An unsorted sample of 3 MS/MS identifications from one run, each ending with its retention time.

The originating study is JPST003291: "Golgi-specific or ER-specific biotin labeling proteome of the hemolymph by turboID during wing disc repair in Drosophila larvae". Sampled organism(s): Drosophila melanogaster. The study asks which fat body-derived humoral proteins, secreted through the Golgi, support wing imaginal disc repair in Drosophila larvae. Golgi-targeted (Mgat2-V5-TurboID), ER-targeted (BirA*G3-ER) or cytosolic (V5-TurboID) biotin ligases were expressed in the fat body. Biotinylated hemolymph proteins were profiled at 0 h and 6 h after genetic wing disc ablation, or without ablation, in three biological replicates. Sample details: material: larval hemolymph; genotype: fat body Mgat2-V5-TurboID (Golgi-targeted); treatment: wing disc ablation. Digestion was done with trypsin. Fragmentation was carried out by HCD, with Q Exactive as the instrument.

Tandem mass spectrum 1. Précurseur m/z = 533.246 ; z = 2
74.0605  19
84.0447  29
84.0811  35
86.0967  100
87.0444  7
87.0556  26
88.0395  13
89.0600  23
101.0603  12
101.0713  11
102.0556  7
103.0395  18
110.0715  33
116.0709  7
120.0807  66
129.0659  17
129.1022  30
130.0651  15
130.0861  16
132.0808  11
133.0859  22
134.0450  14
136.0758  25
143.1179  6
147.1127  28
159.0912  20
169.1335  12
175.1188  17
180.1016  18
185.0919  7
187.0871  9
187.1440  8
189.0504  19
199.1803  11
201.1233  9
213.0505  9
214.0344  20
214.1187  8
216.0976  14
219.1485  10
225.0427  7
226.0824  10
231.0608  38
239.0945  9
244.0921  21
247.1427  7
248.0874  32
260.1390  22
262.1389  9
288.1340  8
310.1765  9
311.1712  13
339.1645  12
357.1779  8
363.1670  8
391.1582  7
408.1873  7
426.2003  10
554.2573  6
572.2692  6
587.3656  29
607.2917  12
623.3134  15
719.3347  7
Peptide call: ENLSQFVND
Confidence: 0.99
Labelled peaks: {"86.0967": "immonium L/I", "120.0807": "immonium F", "231.0608": "y2-NH3", "248.0874": "y2", "84.0447": "immonium E-H2O", "87.0556": "immonium N", "244.0921": "b2", "216.0976": "a2", "134.0450": "y1", "88.0395": "immonium D", "339.1645": "b3-H2O", "101.0713": "immonium Q", "226.0824": "b2-H2O", "426.2003": "b4-H2O", "357.1779": "b3", "363.1670": "int. SQF", "102.0556": "a1", "719.3347": "b6", "554.2573": "b5-H2O", "572.2692": "b5"}
Recorded at 28.3 min

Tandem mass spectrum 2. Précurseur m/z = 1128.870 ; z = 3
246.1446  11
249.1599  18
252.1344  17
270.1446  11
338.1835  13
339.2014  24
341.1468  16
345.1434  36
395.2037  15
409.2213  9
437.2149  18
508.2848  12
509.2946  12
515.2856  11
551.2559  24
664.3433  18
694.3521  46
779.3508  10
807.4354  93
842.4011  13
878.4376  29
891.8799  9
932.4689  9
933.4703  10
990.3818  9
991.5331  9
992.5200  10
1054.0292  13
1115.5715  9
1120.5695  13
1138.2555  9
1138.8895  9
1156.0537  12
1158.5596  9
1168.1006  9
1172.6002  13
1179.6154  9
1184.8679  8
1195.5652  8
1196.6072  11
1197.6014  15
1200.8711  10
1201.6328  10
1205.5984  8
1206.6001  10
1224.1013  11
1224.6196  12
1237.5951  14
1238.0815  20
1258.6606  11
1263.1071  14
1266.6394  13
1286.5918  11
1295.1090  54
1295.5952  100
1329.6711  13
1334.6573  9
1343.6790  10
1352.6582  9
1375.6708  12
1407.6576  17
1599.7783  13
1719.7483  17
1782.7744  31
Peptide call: LSHGLGEIPQFSWFHQIEM[+15.9949]GYDPQLIYY
Confidence: 0.98
Labelled peaks: {"807.4354": "b8", "1295.1090": "b22²⁺", "694.3521": "b7", "345.1434": "y2", "339.2014": "int. IPQ", "1407.6576": "b24²⁺", "341.1468": "int. DPQ", "395.2037": "b4", "1237.5951": "b21²⁺", "1054.0292": "b18²⁺", "338.1835": "b3", "1266.6394": "b12", "1599.7783": "b14", "1156.0537": "b20²⁺", "508.2848": "b5", "1286.5918": "b22-NH3²⁺", "1179.6154": "b11"}
Recorded at 57.0 min

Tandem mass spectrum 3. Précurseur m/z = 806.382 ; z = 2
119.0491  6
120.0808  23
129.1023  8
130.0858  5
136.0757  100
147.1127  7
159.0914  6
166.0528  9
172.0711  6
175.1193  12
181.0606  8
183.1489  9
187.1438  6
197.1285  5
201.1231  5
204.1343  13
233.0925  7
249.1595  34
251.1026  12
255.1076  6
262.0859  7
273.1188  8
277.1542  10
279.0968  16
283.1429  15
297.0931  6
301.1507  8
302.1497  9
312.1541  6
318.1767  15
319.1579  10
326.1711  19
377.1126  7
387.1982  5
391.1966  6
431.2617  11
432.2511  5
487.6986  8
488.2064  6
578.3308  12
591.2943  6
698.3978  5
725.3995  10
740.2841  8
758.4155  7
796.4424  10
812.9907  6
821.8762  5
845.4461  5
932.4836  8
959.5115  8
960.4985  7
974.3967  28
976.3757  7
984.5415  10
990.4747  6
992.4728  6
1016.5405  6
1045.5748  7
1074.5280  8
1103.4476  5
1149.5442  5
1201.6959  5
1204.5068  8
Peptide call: YLNM[+15.9949]DYAFFLNGK
Confidence: 0.99
Labelled peaks: {"136.0757": "immonium Y", "249.1595": "a2", "120.0808": "immonium F", "279.0968": "int. DY", "318.1767": "y3", "204.1343": "y2", "578.3308": "y5", "251.1026": "int. DY-CO", "431.2617": "y4", "277.1542": "b2", "796.4424": "y7", "725.3995": "y6", "959.5115": "y8", "129.1023": "y1-H2O", "301.1507": "y3-NH3", "1074.5280": "y9", "262.0859": "int. NM[+15.9949]", "147.1127": "y1", "377.1126": "int. NM[+15.9949]D", "391.1966": "b3", "172.0711": "int. NG", "130.0858": "y1-NH3"}
Recorded at 42.5 min